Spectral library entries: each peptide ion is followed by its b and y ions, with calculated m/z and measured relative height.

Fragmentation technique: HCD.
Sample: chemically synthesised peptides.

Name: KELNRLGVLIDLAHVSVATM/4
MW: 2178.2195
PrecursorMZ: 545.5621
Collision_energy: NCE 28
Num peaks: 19
150.058 79 y1
251.106 30 y2
258.145 1 b2
512.319 8 b9²⁺
524.979 15 b14³⁺
558.002 21 b15³⁺
568.861 5 b10²⁺
587.012 53 b16³⁺
620.035 23 b17³⁺
626.375 11 b11²⁺
643.714 100 b18³⁺
677.397 23 b19³⁺
682.917 3 b12²⁺
718.435 7 b13²⁺
786.965 9 b14²⁺
836.499 7 b15²⁺
880.015 7 b16²⁺
929.549 9 b17²⁺
965.068 19 b18²⁺

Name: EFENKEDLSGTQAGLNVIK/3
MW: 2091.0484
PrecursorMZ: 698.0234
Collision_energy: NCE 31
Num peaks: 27
147.113 31 y1
260.197 23 y2
277.118 12 b2
359.265 7 y3
406.161 3 b3
421.758 3 y8²⁺
472.282 5 y9²⁺
473.308 14 y4
546.746 3 b9²⁺
575.257 3 b10²⁺
586.392 9 y5
625.780 6 b11²⁺
643.414 86 y6
648.299 4 b5
714.451 100 y7
777.341 7 b6
842.509 33 y8
843.955 5 y16²⁺
892.368 14 b7
908.476 11 y17²⁺
943.557 11 y9
1000.579 17 y10
1005.452 10 b8
1087.611 14 y11
1092.484 10 b9
1149.506 5 b10
1250.554 4 b11

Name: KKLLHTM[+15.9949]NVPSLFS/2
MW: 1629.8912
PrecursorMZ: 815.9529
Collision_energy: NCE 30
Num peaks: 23
106.050 2 y1
253.118 53 y2
257.197 10 b2
366.202 7 y3
370.281 11 b3
453.234 2 y4
483.365 15 b4
491.779 10 b8²⁺
541.313 67 b9²⁺
550.287 100 y5
589.839 17 b10²⁺
620.424 24 b5
633.355 47 b11²⁺
689.897 91 b12²⁺
721.472 8 b6
763.432 68 b13²⁺
868.507 3 b7
982.550 14 b8
1081.619 81 b9
1148.541 8 y10
1261.625 2 y11
1265.703 5 b11
1378.787 9 b12

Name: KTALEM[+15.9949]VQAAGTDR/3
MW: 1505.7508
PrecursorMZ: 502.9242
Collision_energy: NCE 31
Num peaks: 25
175.119 16 y1
230.150 2 b2
260.130 2 y5²⁺
272.160 2 b5²⁺
290.146 1 y2
295.648 1 y6²⁺
301.187 4 b3
345.678 28 b6²⁺
359.678 2 y7²⁺
391.194 6 y3
395.212 5 b7²⁺
414.271 11 b4
448.215 52 y4
459.242 4 b8²⁺
494.760 5 b9²⁺
519.252 65 y5
543.314 21 b5
590.289 100 y6
609.313 1 b12²⁺
690.349 44 b6
718.348 30 y7
789.417 23 b7
817.416 5 y8
917.476 6 b8
988.513 3 b9

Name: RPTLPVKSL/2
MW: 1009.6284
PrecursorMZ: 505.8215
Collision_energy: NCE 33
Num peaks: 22
132.102 6 y1
219.134 25 y2
234.650 1 b4²⁺
254.161 2 b2
283.176 6 b5²⁺
332.711 1 b6²⁺
347.229 16 y3
355.209 2 b3
379.245 1 y7²⁺
396.758 2 b7²⁺
427.771 1 y8²⁺
440.274 35 b8²⁺
446.297 1 y4
468.293 37 b4
543.350 3 y5
565.346 3 b5
656.434 1 y6
664.414 100 b6
757.482 1 y7
792.509 34 b7
854.535 1 y8
879.541 1 b8

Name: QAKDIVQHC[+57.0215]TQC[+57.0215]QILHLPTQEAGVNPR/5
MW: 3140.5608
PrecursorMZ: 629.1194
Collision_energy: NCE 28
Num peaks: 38
110.071 7 imm. H
175.119 4 y1
193.611 1 y3²⁺
200.103 2 b2
243.145 3 y4²⁺
271.656 2 y5²⁺
272.172 13 y2
307.174 6 y6²⁺
371.696 1 y7²⁺
386.215 34 y3
435.725 1 y8²⁺
437.215 2 b11³⁺
443.225 2 b4
460.751 2 b8²⁺
485.283 14 y4
490.559 2 b12³⁺
533.245 2 b13³⁺
540.766 2 b9²⁺
542.305 100 y5
570.940 1 b14³⁺
591.290 4 b10²⁺
613.342 45 y6
654.321 11 b16³⁺
655.320 9 b11²⁺
692.016 15 b17³⁺
724.366 4 b18³⁺
735.335 3 b12²⁺
742.384 24 y7
758.049 18 b19³⁺
799.364 5 b13²⁺
800.735 7 b20³⁺
843.749 9 b21³⁺
855.906 2 b14²⁺
886.436 2 b23³⁺
912.448 2 b15²⁺
980.978 2 b16²⁺
981.496 2 y25³⁺
1037.520 5 b17²⁺

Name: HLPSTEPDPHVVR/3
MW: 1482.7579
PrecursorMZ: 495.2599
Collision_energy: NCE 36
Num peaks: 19
175.119 9 y1
251.150 51 b2
255.661 25 y4²⁺
274.187 6 y2
304.187 30 y5²⁺
373.256 21 y3
410.227 7 y7²⁺
435.235 1 b4
510.315 18 y4
536.283 1 b5
607.367 100 y5
617.315 1 y11²⁺
665.325 3 b6
722.394 2 y6
819.447 20 y7
877.405 2 b8
948.490 3 y8
1049.537 5 y9
1136.569 7 y10

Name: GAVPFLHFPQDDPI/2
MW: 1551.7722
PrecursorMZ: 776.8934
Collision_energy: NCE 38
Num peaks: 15
129.066 4 b2
132.102 2 y1
228.134 5 b3
229.155 100 y2
325.187 1 b4
344.182 5 y3
472.255 1 b5
585.340 2 b6
684.320 11 y6
722.398 7 b7
831.388 3 y7
869.467 8 b8
968.447 1 y8
1324.632 3 b12
1325.652 4 y11

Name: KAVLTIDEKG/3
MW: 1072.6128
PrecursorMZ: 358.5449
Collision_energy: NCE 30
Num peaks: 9
200.139 11 b2
204.134 89 y2
299.208 52 b3
333.177 46 y3
412.292 69 b4
448.204 100 y4
513.340 48 b5
561.288 29 y5
662.336 6 y6

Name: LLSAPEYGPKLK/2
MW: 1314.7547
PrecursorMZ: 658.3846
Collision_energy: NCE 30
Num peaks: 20
147.113 4 y1
227.175 37 b2
260.197 2 y2
314.207 17 b3
385.245 4 b4
466.266 46 y8²⁺
485.345 5 y4
501.785 10 y9²⁺
542.366 10 y5
545.301 19 y10²⁺
601.843 12 y11²⁺
611.340 1 b6
705.429 15 y6
834.472 5 y7
931.525 100 y8
1002.562 15 y9
1056.572 1 b10
1089.594 79 y10
1169.656 2 b11
1202.678 5 y11

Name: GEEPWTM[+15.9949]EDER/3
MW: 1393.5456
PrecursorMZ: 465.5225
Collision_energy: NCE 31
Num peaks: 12
175.119 17 y1
187.071 64 b2
210.098 1 y3²⁺
304.162 100 y2
316.114 2 b3
419.188 11 y3
540.227 1 y8²⁺
548.231 21 y4
695.266 7 y5
796.314 5 y6
847.329 11 b7
982.393 2 y7

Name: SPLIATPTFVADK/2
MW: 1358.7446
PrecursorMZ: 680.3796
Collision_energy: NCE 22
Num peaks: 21
147.113 2 y1
185.092 10 b2
262.140 2 y2
298.176 50 b3
333.177 4 y3
411.260 42 b4
432.245 2 y4
482.297 25 b5
579.314 4 y5
583.345 14 b6
588.337 7 y11²⁺
636.864 11 y12²⁺
777.414 34 y7
878.462 42 y8
928.514 2 b9
949.499 100 y9
1027.582 3 b10
1062.583 32 y10
1098.619 1 b11
1175.667 11 y11
1213.646 1 b12

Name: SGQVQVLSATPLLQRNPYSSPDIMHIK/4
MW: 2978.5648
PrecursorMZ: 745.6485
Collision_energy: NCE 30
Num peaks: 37
145.061 8 b2
147.113 7 y1
260.197 5 y2
273.119 45 b3
372.188 22 b4
397.256 11 y3
427.234 24 y7²⁺
470.750 5 y8²⁺
500.246 16 b5
528.296 7 y4
599.315 24 b6
600.314 11 y15³⁺
641.380 12 y5
644.324 4 y11²⁺
670.359 29 y17³⁺
704.042 5 y18³⁺
712.399 13 b7
756.407 7 y6
779.396 5 y13²⁺
799.431 2 b8
843.425 17 y14²⁺
846.973 4 b16²⁺
853.460 38 y7
870.468 8 b9
899.967 25 y15²⁺
907.466 2 b25³⁺
940.492 14 y8
956.509 13 y16²⁺
971.516 7 b10
1005.035 100 y17²⁺
1027.524 30 y9
1055.559 13 y18²⁺
1091.078 7 y19²⁺
1134.594 25 y20²⁺
1191.136 9 y21²⁺
1240.670 4 y22²⁺
1287.640 4 y11